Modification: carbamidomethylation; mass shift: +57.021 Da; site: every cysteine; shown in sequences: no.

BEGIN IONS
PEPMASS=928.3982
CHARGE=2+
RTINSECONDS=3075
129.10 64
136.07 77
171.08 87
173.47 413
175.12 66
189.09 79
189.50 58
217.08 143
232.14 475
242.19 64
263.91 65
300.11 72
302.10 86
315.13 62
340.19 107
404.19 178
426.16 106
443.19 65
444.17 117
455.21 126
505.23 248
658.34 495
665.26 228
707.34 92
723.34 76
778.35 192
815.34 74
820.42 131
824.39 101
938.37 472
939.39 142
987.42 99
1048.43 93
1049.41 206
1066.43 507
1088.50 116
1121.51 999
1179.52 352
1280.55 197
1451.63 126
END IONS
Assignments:
175.12 y1 +R
232.14 y2 +G
404.19 y4 +GN(deam)
505.23 y5 +T
665.26 y6 +C
778.35 y7 +L
938.37 y8 +C
1066.43 y9 +Q
1179.52 y10 +L
1280.55 y11 +T
1451.63 y13 +GN
217.08 b2 +TD
1048.43 y9-H2O
1049.41 y9-NH3
300.11 b3-H2O
444.17 b5-H2O
189.09 a2
Possible sequences:
#1 TDTSGNTLQCLCTGN(deam)GR, 99%
Mods: deamidation on N15; Formula: C70H118N24O31S2; Calculated mass: 1854.7836 Da; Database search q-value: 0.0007; Observed mass: 1854.782 Da

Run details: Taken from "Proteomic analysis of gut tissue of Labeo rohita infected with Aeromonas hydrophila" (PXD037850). Organism(s): Labeo rohita. Sample details: material: intestine tissue; treatment: vehicle (PBS injection); time: 48 hours post infection. Digestion of the proteins employed trypsin. Acquisition: HCD on Orbitrap Fusion.